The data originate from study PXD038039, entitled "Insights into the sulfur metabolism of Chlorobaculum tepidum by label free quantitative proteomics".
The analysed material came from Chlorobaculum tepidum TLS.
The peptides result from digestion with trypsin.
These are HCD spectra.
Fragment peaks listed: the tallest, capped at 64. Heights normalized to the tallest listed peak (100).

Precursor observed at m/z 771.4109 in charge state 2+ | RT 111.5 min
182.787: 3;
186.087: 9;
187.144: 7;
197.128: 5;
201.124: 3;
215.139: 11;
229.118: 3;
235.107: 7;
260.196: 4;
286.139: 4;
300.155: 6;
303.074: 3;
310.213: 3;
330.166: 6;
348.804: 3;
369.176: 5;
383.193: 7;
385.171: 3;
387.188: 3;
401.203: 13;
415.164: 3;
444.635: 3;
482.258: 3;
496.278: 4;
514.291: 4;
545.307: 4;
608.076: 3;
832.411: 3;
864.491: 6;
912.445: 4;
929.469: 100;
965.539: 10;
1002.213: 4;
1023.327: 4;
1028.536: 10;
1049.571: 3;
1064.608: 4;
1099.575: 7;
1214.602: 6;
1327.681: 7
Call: ITLDAVPSAELQER
How sure: confident, 99%
Close rivals: none
Chemical formula: C66H112N18O24
Error: -1.6 ppm
Bond coverage: 7 of 13
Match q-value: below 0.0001
Taxon: Chlorobaculum tepidum
Precursor neutral mass: 1540.807 Da
Stretches of unproven order: I1-T2, S8-E10, L11-R14
Fragment matches: a2+ at 187.144, b2-H2O+ at 197.128, internal LD-CO at 201.124, b2+ at 215.139, internal LD at 229.118, internal DAV at 286.139, internal LDA at 300.155, b3-H2O+ at 310.213, internal TLD at 330.166, internal DAVP at 383.193, internal PSAE at 385.171, internal TLDA at 401.203, b5-H2O+ at 496.278, b5+ at 514.291, y4+ at 545.307, y7+ at 832.411, y8-NH3+ at 912.445, y8+ at 929.469, y9+ at 1028.536, y10+ at 1099.575, y11+ at 1214.602, y12+ at 1327.681